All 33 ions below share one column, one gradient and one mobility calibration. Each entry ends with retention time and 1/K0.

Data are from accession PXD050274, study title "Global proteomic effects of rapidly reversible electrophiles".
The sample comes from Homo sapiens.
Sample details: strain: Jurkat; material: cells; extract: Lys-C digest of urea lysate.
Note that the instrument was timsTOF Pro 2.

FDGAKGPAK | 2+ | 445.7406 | 13.1 min | 0.752
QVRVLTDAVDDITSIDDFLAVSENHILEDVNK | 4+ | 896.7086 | 55.0 min | 1.035
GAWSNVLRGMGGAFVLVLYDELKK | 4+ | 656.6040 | 54.6 min | 0.853
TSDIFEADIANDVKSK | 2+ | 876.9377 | 32.1 min | 1.146
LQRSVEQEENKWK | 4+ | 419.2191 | 19.3 min | 0.713
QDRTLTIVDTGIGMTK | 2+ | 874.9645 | 32.8 min | 1.073
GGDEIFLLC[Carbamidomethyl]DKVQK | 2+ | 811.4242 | 31.7 min | 1.049
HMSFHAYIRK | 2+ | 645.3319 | 19.7 min | 0.914
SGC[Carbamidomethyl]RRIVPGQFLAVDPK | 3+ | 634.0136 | 29.2 min | 0.870
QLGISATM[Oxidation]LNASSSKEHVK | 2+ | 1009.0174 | 29.8 min | 1.231
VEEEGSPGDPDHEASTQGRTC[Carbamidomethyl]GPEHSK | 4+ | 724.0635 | 15.5 min | 0.882
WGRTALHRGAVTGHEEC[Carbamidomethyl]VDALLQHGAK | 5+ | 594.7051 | 25.6 min | 0.888
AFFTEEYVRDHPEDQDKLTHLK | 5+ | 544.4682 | 28.7 min | 0.834
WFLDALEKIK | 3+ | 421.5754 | 42.5 min | 0.746
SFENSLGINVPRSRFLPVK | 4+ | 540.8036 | 35.2 min | 0.820
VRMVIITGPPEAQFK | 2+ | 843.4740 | 33.8 min | 1.065
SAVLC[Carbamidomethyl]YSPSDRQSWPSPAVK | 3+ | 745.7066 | 31.3 min | 0.895
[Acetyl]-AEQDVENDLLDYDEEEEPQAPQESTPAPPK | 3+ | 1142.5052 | 40.6 min | 0.997
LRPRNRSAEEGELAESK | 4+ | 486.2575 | 14.5 min | 0.783
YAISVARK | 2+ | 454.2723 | 19.6 min | 0.816
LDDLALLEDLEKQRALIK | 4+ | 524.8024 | 42.3 min | 0.773
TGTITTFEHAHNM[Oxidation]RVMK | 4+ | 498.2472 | 20.4 min | 0.774
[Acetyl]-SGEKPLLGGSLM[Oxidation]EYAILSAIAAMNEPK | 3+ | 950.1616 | 44.2 min | 1.175
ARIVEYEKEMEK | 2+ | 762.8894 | 21.5 min | 0.985
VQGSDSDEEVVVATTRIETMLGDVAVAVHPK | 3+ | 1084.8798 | 52.3 min | 1.261
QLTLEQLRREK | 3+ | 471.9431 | 23.7 min | 0.716
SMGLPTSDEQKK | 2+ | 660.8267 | 20.0 min | 0.922
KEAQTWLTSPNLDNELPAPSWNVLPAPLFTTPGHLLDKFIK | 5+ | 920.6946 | 51.9 min | 1.124
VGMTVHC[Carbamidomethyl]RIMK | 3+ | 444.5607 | 20.4 min | 0.713
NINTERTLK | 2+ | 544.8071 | 16.2 min | 0.858
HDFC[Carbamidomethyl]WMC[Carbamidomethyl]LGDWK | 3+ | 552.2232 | 41.8 min | 0.796
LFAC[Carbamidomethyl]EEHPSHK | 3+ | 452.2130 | 16.6 min | 0.771
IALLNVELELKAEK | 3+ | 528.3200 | 38.4 min | 0.812